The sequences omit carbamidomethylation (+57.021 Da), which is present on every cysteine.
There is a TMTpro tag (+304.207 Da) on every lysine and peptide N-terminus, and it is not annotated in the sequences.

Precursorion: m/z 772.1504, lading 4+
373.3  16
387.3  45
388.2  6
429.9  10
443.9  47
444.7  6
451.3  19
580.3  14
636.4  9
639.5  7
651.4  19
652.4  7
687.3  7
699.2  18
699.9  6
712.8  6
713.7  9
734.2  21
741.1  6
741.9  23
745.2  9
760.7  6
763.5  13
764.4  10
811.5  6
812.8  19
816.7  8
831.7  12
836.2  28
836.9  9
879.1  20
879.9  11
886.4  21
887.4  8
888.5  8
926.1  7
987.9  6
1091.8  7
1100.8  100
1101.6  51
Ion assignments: {"451.3": "y1 +K", "580.3": "y2 +E", "651.4": "y3 +A", "764.4": "y4 +L", "831.7": "y12++", "1100.8": "y16++", "734.2": "y16+++", "636.4": "b3 +NCG", "387.3": "b4++ +H", "886.4": "b5 +I", "443.9": "b5++", "712.8": "b9++", "741.9": "b16+++", "812.8": "b18+++ +VL", "836.2": "b19+++ +A", "879.1": "b20+++ +E", "652.4": "y3 isotope", "887.4": "b5 isotope"}
Sequence: NCGHIPFFFPTQGHDYVLAEK - almost certain
Monoisotopic mass: 3084.5777 Da
Precursor mass error: -1.7 ppm
Share of listed intensity explained: 65%
Species: Homo sapiens

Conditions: Sampled organism(s): Homo sapiens. The proteins were cleaved with trypsin. Acquisition: CID on Orbitrap Fusion. The fragment scans are low resolution (about ±0.5 m/z).